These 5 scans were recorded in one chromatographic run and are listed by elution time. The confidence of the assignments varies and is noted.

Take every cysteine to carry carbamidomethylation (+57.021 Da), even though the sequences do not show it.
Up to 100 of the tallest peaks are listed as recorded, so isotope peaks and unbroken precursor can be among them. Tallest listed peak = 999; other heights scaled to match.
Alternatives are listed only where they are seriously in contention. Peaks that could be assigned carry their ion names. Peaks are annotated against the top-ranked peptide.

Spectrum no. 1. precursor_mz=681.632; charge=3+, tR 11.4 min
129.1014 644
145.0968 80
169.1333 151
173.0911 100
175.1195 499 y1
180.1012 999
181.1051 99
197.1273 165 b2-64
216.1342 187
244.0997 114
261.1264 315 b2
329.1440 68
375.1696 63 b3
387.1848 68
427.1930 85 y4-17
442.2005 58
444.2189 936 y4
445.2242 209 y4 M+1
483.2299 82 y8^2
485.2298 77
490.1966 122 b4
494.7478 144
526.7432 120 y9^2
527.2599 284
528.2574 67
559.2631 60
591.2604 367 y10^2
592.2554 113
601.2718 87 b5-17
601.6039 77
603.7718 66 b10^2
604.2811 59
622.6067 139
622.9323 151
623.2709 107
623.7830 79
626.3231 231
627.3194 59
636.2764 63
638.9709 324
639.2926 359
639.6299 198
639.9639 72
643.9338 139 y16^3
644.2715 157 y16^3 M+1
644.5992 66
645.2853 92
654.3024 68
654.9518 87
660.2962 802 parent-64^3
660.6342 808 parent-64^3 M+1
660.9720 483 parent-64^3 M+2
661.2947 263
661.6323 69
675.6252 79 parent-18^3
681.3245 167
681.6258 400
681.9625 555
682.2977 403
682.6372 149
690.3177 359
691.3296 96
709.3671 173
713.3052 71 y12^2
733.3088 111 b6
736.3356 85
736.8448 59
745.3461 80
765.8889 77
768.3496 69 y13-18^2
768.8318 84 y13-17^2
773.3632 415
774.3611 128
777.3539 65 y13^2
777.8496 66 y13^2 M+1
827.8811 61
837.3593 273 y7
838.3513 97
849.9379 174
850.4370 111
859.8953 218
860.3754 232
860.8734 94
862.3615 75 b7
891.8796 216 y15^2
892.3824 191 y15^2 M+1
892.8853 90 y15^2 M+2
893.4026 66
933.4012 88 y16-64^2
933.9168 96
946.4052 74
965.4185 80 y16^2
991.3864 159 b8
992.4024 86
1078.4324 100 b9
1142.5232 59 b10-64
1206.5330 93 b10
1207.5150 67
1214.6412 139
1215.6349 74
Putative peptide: IM(+15.99)NDKDEESKM(+31.99)VMPGDR, probability 0.50 or IM(+15.99)NDKDEESKMVM(+31.99)PGDR, probability 0.40

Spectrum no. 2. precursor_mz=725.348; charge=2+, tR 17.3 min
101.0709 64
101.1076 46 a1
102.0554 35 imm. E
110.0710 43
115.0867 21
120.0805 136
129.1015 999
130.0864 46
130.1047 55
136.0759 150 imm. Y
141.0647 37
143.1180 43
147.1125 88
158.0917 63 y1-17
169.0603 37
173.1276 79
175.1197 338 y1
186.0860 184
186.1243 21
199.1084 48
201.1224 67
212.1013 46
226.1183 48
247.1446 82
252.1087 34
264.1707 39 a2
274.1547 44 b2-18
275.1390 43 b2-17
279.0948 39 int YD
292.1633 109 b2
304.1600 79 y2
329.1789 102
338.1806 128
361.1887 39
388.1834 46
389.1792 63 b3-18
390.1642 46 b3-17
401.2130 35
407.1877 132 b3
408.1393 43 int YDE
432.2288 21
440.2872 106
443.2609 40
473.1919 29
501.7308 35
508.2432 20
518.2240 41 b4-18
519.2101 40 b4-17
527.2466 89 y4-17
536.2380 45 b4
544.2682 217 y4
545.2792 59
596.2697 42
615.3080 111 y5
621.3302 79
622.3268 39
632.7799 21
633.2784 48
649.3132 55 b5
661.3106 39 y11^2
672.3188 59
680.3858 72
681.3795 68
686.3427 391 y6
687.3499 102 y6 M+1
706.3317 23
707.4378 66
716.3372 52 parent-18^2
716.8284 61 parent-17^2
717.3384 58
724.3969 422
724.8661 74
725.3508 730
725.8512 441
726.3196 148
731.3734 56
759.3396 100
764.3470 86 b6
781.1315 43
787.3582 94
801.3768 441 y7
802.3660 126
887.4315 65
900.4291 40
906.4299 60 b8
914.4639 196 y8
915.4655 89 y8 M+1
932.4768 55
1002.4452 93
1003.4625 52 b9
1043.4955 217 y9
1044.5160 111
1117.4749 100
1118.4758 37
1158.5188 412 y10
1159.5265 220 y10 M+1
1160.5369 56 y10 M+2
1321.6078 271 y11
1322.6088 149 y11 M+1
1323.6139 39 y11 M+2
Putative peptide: KYDEIDAAPE(+14.02)ER, probability 0.85
Cleavages seen: 11 of 11; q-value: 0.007

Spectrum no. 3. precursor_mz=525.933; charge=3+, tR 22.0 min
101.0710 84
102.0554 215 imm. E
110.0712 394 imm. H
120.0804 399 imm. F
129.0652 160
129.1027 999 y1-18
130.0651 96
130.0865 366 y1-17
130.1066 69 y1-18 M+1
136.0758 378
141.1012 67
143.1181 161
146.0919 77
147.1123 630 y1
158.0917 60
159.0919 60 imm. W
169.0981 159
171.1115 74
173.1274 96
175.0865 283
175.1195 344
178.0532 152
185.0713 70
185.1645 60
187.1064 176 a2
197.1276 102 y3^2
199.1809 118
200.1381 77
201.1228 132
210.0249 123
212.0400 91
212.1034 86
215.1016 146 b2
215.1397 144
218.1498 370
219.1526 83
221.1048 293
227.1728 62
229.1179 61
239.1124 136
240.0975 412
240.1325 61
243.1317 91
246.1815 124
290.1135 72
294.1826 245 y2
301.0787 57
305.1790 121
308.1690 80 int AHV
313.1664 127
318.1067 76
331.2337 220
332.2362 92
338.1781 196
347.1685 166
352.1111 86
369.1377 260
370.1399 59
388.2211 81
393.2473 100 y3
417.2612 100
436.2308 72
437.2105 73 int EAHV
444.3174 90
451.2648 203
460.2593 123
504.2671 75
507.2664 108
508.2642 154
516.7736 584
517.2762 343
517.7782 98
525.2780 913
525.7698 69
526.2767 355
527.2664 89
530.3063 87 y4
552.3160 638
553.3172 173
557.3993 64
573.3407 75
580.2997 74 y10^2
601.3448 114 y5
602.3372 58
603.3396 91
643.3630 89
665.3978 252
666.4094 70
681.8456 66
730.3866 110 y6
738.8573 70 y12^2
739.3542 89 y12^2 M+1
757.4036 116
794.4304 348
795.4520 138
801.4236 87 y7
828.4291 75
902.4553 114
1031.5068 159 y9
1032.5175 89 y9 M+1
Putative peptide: VDW(+15.99)KETAEAHVFK, probability 0.90
Cleavages seen: 11 of 12; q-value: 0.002

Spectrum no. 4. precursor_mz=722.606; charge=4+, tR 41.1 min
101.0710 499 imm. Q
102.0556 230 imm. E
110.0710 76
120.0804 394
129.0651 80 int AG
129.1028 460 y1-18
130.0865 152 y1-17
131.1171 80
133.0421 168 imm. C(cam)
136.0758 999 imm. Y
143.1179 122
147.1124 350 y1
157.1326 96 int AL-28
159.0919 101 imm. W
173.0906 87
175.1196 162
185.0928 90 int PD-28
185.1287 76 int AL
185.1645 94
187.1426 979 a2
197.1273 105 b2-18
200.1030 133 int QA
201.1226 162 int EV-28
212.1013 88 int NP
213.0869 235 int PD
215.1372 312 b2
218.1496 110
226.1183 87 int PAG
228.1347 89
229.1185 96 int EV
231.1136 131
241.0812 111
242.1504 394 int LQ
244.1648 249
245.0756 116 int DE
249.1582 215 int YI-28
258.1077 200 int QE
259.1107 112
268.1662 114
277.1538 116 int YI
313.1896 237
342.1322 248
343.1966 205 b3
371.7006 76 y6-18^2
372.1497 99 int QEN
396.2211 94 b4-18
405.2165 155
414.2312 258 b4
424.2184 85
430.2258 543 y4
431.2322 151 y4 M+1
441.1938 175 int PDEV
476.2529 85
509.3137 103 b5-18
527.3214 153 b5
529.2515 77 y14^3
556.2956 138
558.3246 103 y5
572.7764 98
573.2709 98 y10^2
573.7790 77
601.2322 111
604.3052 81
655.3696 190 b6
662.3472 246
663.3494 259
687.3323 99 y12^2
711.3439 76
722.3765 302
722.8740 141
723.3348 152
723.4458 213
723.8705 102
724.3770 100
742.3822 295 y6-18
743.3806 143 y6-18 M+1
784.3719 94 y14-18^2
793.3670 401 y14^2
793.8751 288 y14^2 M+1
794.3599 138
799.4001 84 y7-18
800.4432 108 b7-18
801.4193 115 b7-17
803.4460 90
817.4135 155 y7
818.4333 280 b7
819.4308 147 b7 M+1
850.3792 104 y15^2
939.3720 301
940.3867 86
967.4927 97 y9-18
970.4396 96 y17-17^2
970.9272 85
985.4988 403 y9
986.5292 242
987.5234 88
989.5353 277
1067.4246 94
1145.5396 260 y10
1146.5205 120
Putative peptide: TLQALQYIQENPDEVCPAGW(+15.99)KPGEK, probability 0.75

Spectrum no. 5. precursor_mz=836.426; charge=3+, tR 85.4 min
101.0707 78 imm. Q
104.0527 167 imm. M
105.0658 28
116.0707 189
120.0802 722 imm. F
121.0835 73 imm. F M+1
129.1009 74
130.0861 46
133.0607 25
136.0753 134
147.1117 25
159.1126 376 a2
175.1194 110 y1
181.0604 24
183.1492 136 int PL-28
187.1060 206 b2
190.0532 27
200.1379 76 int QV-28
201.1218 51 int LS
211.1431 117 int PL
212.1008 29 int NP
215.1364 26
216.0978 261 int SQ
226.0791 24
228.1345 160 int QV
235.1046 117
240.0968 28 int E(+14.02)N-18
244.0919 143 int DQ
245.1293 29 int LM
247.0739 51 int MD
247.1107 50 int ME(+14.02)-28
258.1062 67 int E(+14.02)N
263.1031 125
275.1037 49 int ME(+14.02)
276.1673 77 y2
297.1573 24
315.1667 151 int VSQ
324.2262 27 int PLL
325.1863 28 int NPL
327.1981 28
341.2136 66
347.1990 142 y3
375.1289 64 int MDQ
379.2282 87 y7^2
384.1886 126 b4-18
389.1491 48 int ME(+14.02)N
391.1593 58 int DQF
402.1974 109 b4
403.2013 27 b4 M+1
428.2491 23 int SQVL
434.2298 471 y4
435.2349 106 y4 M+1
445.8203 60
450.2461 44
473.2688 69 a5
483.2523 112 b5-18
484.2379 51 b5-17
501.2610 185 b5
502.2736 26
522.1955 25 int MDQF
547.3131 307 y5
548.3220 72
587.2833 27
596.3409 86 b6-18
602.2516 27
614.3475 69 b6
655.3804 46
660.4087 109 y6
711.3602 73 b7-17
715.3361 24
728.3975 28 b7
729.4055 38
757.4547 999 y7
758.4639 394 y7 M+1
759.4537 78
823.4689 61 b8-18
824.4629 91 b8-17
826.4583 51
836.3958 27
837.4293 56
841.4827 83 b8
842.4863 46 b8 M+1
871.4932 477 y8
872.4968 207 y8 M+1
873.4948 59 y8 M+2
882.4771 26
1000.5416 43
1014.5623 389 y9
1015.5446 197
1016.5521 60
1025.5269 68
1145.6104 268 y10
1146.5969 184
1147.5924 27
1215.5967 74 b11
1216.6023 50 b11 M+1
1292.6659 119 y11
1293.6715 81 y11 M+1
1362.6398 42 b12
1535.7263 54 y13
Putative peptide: SVSQVLNLMDQFME(+14.02)NPLLSATR, probability 0.85
Cleavages seen: 18 of 21; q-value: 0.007

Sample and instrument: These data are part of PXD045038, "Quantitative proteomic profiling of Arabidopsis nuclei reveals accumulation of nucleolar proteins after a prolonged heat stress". The sample was prepared from Arabidopsis thaliana. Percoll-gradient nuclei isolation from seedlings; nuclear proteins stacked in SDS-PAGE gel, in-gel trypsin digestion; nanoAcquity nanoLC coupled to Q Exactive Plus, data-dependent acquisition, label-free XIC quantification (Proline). The sample: strain: Col-0; material: seedling nuclei; time: 15-day-old seedlings; medium: MS medium with 1% sucrose; extract: nuclear protein extract. The digest was prepared with trypsin. Instrument | Q Exactive Plus.